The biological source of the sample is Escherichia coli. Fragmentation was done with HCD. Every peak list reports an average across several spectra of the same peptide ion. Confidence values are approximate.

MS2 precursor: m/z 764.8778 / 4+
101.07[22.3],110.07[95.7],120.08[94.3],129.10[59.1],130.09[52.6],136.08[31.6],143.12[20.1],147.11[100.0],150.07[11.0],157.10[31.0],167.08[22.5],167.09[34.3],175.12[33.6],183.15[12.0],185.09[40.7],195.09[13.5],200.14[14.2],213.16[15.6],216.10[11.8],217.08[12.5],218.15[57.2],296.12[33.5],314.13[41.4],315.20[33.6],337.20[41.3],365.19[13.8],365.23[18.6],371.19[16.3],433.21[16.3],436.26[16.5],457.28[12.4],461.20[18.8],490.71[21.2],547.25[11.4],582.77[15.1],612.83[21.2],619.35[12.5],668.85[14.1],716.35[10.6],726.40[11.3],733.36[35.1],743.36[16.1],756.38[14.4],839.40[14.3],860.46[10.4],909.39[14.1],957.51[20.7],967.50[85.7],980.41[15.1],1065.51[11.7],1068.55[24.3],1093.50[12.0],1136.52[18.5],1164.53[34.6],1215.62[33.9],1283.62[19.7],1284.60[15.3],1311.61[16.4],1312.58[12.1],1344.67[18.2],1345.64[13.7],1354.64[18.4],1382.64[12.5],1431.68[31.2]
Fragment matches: 147.11 y1+; 218.15 y2+; 315.20 y3+; 457.28 y5+; 1311.61 y13+; 365.19 b4+; 612.83 b12++; 726.40 b15++; 129.10 y1-H2O+; 130.09 y1-NH3+; 143.12 a2+; 200.14 a3+; 337.20 a4+; 101.07 immonium Q; 110.07 immonium H; 120.08 immonium F
ID: GIGHPLGLQVHDVAGFM[Oxidation]Q[Deamidated]DDSGTHLAAPAK
Estimated probability: 0.90
Also possible: -
Explained intensity: 40%; Protein: Xaa-Pro dipeptidase (pepQ, P21165); Residues: 336-365; Order taken from the database: G1-H4, P5-D12, V13-G15, F16-M17, Q18-L25